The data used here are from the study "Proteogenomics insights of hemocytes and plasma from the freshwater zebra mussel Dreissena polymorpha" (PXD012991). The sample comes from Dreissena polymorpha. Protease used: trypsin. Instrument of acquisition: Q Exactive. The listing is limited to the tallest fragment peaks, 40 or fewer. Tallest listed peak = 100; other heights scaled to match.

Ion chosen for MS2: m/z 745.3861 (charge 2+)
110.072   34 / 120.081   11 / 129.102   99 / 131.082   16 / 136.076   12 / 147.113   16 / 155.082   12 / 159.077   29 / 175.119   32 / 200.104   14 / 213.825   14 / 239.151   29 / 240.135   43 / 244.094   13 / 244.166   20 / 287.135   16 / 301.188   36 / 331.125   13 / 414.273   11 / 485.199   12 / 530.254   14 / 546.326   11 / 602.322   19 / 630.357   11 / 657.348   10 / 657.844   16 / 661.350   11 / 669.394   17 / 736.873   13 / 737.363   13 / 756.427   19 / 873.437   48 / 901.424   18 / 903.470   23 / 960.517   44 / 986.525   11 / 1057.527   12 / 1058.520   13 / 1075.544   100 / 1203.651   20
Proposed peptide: SAQKN(deam)GFSGPTLGPK [99%]
Formula: C65H104N18O22; Calculated mass: 1488.7573 Da; Error: +0.3 ppm; Matched intensity: 60%; Cleavages seen: 10 of 14; Protein: Transgelin (DPMN_103316, A0A9D4H5V8); Measured neutral mass: 1488.758 Da; Order taken from the database: S1-A2, G6-F7, G9-T11
Fragment assignments:
* 147.113 = y1+
* 244.166 = y2+
* 301.188 = y3+
* 414.273 = y4+
* 669.394 = y7+
* 756.427 = y8+
* 960.517 = y10+
* 1075.544 = y11+
* 602.322 = y12++
* 159.077 = b2+
* 287.135 = b3+
* 530.254 = b5+
* 129.102 = y1-H2O+
* 1057.527 = y11-H2O+
* 1058.520 = y11-NH3+
* 657.348 = y13-H2O++
* 657.844 = y13-NH3++
* 131.082 = a2+
* 736.873 = prec-NH3++
* 155.082 = internal-GP
* 200.104 = internal-AQ
* 120.081 = immonium F